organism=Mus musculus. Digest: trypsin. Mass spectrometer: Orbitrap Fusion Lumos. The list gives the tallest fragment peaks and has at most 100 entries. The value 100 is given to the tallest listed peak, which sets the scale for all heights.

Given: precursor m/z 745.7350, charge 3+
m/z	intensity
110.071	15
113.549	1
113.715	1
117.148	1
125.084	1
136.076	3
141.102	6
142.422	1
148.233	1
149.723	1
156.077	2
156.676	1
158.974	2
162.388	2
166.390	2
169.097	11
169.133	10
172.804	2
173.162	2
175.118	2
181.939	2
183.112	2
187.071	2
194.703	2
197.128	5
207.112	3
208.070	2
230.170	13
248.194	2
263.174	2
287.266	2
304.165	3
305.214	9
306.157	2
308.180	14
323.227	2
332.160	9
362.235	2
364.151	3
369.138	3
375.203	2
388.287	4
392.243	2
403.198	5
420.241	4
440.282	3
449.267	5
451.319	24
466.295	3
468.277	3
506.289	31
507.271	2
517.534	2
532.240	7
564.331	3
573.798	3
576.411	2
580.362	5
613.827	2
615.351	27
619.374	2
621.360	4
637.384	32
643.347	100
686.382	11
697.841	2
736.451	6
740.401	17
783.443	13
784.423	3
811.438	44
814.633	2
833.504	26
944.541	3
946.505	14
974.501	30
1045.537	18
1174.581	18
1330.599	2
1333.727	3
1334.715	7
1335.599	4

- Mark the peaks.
  y1 at 451.319, y2 at 580.362, y3 at 637.384, y4 at 736.451, y5 at 833.504, b1 at 362.235, b2 at 449.267, b3 at 506.289, b4 at 643.347, b5 at 740.401, b6 at 811.438, b7 at 974.501, b8 at 1045.537, b9 at 1174.581, y3-H2O at 619.374, y6-H2O at 944.541, a4 at 615.351, a6 at 783.443, a7 at 946.505, int(PA-CO) at 141.102, int(PA) at 169.097, int(PV-CO) at 169.133, int(GE) at 187.071, int(PV) at 197.128, int(HPA) at 306.157, int(PAY) at 332.160, int(YAE) at 364.151, int(PAYA) at 403.198, int(PAYAE) at 532.240, H immonium at 110.071, Y immonium at 136.076, intact tag at 305.214

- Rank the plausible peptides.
  - (+304.21)-GSGHPAYAEVEPVGEK(+304.21) | secure

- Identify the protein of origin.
  Plexin domain-containing protein 2 (Plxdc2, Q9DC11), residues 506 to 521.